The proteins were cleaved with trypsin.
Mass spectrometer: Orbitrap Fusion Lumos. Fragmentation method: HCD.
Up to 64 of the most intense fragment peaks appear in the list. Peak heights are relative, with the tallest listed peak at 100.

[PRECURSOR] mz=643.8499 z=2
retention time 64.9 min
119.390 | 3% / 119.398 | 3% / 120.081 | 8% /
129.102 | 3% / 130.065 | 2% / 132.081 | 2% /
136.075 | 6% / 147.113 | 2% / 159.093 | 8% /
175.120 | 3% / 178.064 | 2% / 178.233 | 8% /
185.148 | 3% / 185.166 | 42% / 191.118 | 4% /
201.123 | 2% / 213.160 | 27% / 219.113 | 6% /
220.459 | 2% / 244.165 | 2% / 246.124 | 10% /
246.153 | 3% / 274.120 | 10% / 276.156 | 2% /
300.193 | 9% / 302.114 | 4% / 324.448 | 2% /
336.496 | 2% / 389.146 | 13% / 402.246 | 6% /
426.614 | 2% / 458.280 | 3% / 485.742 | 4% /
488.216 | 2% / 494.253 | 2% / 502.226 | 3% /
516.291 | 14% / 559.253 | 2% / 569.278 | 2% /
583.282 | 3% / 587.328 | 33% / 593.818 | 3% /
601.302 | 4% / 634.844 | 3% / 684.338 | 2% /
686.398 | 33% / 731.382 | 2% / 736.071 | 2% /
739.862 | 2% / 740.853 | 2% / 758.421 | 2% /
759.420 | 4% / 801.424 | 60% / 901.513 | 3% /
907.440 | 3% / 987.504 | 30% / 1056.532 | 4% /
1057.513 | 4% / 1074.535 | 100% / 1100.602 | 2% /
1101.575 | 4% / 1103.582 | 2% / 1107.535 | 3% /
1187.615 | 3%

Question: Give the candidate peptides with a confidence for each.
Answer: VLSWDVANGVAR
Conf.: very high

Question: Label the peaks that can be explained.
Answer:
y(10) 1074.535
y(8) 801.424
a(2) 185.166
y(7) 686.398
y(6) 587.328
y(9) 987.504
b(2) 213.160
y(5) 516.291
internal SWD 389.146
internal SW 274.120
internal SW-28 246.124
b(3) 300.193
Imm-W 159.093
y(4) 402.246
y(10)-18 1056.532
y(10)-17 1057.513
internal WD 302.114
y(9)-17(2+) 485.742
b(5) 601.302
prec-18(2+) 634.844
y(11) 1187.615
y(1) 175.120
y(9)(2+) 494.253
internal SWDV 488.216
internal LS 201.123

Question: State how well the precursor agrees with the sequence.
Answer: The theoretical value, m/z 643.8462, yields a relative error of +5.7 ppm.

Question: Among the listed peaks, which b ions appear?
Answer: b2, b3 and b5.

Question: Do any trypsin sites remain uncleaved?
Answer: No.